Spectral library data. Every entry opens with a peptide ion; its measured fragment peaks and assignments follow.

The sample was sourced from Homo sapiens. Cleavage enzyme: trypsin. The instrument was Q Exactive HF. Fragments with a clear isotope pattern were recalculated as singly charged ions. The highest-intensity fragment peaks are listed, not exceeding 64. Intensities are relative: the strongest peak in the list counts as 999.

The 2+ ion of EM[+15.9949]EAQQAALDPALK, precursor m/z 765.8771
866.454; I=54
798.472; I=199 [y8]
727.437; I=125 [y7]
657.851; I=52
555.290; I=67
543.320; I=65
478.219; I=50
459.155; I=138 [b4-18]
428.287; I=999 [y4]
406.128; I=83 [b3]
395.155; I=103
388.116; I=283 [b3-18]
382.173; I=54
342.125; I=60
324.119; I=142
311.134; I=87
284.125; I=87 [int DPA]
282.181; I=120 [int PAL]
277.085; I=121 [b2]
260.196; I=133 [y2]
259.075; I=423 [b2-18]
242.151; I=50
240.096; I=58
213.265; I=242
213.087; I=83 [b2-64]
196.060; I=145
195.076; I=182
169.097; I=120 [int PA]
167.082; I=111
147.113; I=91 [y1]
P(correct): 99%

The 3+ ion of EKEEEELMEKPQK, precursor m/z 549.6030
950.444; I=162
863.408; I=111
760.402; I=516 [y6]
756.310; I=123 [b6-18]
735.348; I=292
648.319; I=168
629.362; I=321 [y5]
611.357; I=118
532.221; I=221
531.235; I=328
500.318; I=224 [y4]
498.224; I=108 [b4-18]
485.332; I=223
480.210; I=137
423.204; I=194
420.197; I=195
372.224; I=999 [y3]
370.124; I=127
369.172; I=217 [b3-18]
351.164; I=152
337.187; I=108
307.359; I=106
303.791; I=93
290.112; I=151
273.119; I=136
272.135; I=220
262.140; I=170
258.143; I=137 [b2]
241.082; I=175
240.134; I=342 [b2-18]
233.165; I=109
233.097; I=112
231.097; I=160
226.118; I=317
219.116; I=135
219.079; I=174
213.016; I=658
212.991; I=158
207.113; I=186
202.274; I=109
195.112; I=119
183.150; I=101
175.119; I=803
166.984; I=104
162.092; I=92
155.082; I=138
147.113; I=294 [y1]
P(correct): 99%

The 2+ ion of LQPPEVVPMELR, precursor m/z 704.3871
1166.625; I=999 [y10]
1069.573; I=720 [y9]
972.519; I=414 [y8]
843.472; I=451 [y7]
744.410; I=296 [y6]
645.340; I=849 [y5]
628.314; I=67 [y5-17]
535.291; I=127 [y9^2+]
522.293; I=120 [int PPEVV]
494.294; I=55
425.240; I=91 [int PEVV]
423.226; I=159 [int PPEV]
397.247; I=59
395.227; I=54
358.142; I=63 [int PME]
326.171; I=318 [int PEV]
324.154; I=109 [int PPE]
288.203; I=215 [y2]
242.150; I=126 [b2]
229.459; I=42
227.104; I=280 [int PE]
226.119; I=57 [int QP]
225.123; I=78 [b2-17]
212.496; I=319
212.471; I=82
199.107; I=89 [int PE-28]
197.128; I=85 [int VP]
195.113; I=82 [int PP]
186.091; I=45
175.119; I=163 [y1]
173.491; I=46
173.129; I=60
159.391; I=39
147.113; I=50
P(correct): 99%